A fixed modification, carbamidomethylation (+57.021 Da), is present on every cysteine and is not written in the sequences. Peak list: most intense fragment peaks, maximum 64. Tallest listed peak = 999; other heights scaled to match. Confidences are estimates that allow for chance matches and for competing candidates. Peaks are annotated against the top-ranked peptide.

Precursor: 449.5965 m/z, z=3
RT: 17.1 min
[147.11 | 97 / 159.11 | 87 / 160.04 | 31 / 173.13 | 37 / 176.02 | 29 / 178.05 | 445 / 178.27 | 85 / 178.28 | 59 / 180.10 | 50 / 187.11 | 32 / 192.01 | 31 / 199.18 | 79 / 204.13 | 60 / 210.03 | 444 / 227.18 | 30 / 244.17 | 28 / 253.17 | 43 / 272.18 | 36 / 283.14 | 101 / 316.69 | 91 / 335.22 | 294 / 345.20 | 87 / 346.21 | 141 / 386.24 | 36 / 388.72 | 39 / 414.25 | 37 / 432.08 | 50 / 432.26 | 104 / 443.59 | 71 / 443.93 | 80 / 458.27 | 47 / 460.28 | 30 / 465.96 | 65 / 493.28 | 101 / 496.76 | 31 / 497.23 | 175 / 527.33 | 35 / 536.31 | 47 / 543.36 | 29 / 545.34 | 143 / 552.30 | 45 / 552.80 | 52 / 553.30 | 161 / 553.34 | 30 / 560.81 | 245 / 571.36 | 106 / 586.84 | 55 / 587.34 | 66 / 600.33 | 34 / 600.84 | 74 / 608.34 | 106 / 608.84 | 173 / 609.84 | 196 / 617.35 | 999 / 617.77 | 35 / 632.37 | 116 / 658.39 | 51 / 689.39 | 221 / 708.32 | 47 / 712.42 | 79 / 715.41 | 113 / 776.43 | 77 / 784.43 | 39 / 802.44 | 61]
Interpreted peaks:
147.11  y1
432.26  y3
545.34  y4
632.37  y5
316.69  y5²⁺
689.39  y6
345.20  y6²⁺
776.43  y7
388.72  y7²⁺
560.81  y10²⁺
617.35  y11²⁺
227.18  b2
571.36  b5
658.39  b6
715.41  b7
802.44  b8
536.31  b10²⁺
600.84  b11²⁺
414.25  y3-H2O
527.33  y4-H2O
552.30  y10-NH3²⁺
608.34  y11-H2O²⁺
608.84  y11-NH3²⁺
553.34  b5-H2O
784.43  b8-H2O
199.18  a2
543.36  a5
443.59  parent-H2O³⁺
458.27  internal-LRTS
443.93  parent-H2O³⁺ iso1
552.80  y10-NH3²⁺ iso1
Peptide candidates:
* ILRTSSGSIREK | 99%
PTMs: none | Mass error: -0.1 ppm | Intensity explained: 52% | Bond coverage: 9 of 11 | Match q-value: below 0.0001 | Measured neutral mass: 1345.768 Da | Order not fixed by the main ion series: R3-S5

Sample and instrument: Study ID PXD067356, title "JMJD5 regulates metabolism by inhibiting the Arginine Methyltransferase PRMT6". The study covers Homo sapiens and Mus musculus. Recorded for this sample: genotype: JMJD5 catalytically dead mutant. Digest: trypsin. Setup: Orbitrap Fusion Lumos, HCD.